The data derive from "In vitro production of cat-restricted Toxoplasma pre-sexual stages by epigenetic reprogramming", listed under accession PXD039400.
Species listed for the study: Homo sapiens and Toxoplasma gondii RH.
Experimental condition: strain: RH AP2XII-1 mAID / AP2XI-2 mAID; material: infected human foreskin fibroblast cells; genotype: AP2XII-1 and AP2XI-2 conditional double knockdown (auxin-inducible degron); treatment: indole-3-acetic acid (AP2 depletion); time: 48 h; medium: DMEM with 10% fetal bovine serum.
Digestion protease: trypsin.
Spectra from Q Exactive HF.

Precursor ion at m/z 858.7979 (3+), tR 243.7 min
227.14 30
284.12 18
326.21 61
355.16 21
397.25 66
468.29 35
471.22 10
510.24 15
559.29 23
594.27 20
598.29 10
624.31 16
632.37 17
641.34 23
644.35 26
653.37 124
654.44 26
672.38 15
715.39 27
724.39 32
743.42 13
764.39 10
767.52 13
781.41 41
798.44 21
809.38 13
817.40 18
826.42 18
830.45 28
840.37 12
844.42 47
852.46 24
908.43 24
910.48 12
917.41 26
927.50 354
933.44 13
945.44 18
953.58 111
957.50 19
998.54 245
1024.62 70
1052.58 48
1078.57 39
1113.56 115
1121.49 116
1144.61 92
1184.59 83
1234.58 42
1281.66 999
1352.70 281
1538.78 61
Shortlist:
#1 [Acetyl]-ALVAANAAGAALSVAPADAPSALAQNAR: 0.99
Mods: acetylation on the N-terminus; Molecular formula: C110H184N34O37; Theoretical neutral mass: 2573.3562 Da; Intensity explained: 75%; Cleavages seen: 19 of 27; Protein match: Small nuclear ribonucleoprotein putative (BN1205_094960, B6KAF4); Location: 2-29; Species: Toxoplasma gondii; Neutral mass: 2573.372 Da; Order not fixed by the main ion series: A1-L2, N6-A7, A11-L12, S13-V14, A24-R28
Explained peaks: 559.29 y5 | 672.38 y6 | 743.42 y7 | 830.45 y8 | 927.50 y9 | 998.54 y10 | 1113.56 y11 | 1184.59 y12 | 1281.66 y13 | 641.34 y13^2+ | 1352.70 y14 | 1538.78 y16 | 227.14 b2 | 326.21 b3 | 397.25 b4 | 468.29 b5 | 653.37 b7 | 724.39 b8 | 781.41 b9 | 852.46 b10 | 471.22 y4-NH3 | 910.48 y9-NH3 | 764.39 b9-NH3 | 284.12 internal PAD | 355.16 internal APAD